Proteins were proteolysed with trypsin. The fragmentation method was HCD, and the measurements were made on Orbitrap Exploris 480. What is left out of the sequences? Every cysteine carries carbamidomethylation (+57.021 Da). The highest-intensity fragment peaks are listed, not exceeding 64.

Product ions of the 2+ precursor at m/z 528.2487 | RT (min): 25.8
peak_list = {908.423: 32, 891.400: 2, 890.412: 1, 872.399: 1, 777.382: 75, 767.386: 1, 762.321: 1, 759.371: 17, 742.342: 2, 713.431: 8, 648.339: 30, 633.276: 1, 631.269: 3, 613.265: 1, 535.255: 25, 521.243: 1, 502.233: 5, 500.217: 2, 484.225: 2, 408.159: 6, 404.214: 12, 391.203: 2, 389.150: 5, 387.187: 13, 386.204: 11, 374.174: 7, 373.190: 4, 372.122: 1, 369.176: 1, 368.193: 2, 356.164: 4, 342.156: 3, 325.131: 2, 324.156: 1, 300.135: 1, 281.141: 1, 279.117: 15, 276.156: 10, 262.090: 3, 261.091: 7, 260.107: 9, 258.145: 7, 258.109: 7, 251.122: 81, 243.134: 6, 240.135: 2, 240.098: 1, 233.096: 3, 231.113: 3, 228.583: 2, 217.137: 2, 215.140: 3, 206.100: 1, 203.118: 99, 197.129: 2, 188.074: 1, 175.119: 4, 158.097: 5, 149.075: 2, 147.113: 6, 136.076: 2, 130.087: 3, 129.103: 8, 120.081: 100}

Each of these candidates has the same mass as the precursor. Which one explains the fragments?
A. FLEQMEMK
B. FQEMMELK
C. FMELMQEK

Answer C: FMELMQEK.

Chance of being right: 0.99
Ion assignments: imm(F) (120.081) | a2 (251.122) | y6 (777.382) | y7 (908.423) | y5 (648.339) | y4 (535.255) | y6-H2O (759.371) | b2 (279.117) | y3-NH3 (387.187) | y3 (404.214) | y3-H2O (386.204) | y2 (276.156) | internal MQ (260.107) | y1-H2O (129.103) | internal MEL (374.174) | y2-H2O (258.145) | internal ME (261.091) | internal QE (258.109) | b3 (408.159) | internal EL (243.134) | y1 (147.113) | internal ELMQ (502.233) | internal MQE (389.150) | internal LMQ (373.190) | internal MEL-H2O (356.164) | y1-NH3 (130.087) | internal ME-CO (233.096) | internal EL-CO (215.140) | y7-NH3 (891.400) | internal QE-H2O (240.098) | b4 (521.243) | y7-H2O (890.412)